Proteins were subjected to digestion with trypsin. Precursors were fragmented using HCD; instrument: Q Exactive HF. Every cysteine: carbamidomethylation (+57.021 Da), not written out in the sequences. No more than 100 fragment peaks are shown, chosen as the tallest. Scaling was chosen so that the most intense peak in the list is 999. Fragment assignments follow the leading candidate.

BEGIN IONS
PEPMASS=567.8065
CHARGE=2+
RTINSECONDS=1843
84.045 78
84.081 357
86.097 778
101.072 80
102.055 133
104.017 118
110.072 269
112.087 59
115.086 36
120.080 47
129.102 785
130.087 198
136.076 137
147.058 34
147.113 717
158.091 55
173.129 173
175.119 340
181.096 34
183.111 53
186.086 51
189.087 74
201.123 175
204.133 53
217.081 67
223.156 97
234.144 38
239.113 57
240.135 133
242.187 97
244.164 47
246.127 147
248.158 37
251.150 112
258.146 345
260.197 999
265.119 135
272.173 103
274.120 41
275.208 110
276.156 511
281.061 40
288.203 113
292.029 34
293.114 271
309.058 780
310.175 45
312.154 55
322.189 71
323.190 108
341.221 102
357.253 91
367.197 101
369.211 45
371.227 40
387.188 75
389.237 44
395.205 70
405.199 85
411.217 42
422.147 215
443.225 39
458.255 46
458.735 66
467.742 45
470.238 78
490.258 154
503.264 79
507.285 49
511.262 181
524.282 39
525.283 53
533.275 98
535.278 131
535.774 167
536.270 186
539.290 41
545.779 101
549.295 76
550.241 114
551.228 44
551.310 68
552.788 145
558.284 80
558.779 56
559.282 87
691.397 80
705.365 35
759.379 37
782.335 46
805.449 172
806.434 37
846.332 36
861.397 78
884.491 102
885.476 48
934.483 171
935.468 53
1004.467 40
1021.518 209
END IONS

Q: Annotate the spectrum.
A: y1 = 147.113, y2 = 275.208, y6 = 691.397, y7 = 805.449, y8 = 934.483, y8(2+) = 467.742, y9 = 1021.518, y9(2+) = 511.262, b2 = 201.123, y1-H2O = 129.102, y1-NH3 = 130.087, b2-H2O = 183.111, b3-H2O = 312.154, a2 = 173.129, int. EIK = 371.227, E-H2O immonium = 84.045, K-NH3 immonium = 84.081, L/I immonium = 86.097, E immonium = 102.055

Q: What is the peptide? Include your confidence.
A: LSENSSEIKK [near certain]

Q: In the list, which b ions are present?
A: b2.

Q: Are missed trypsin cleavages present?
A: The missed-cleavage count is 1, with no cut after K9.

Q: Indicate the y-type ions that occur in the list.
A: y1, y2, y6, y7, y8 and y9.

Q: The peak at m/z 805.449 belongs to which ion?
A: That's y7 at m/z 805.449, in other words the last 7 residues (NSSEIKK), charge 1+.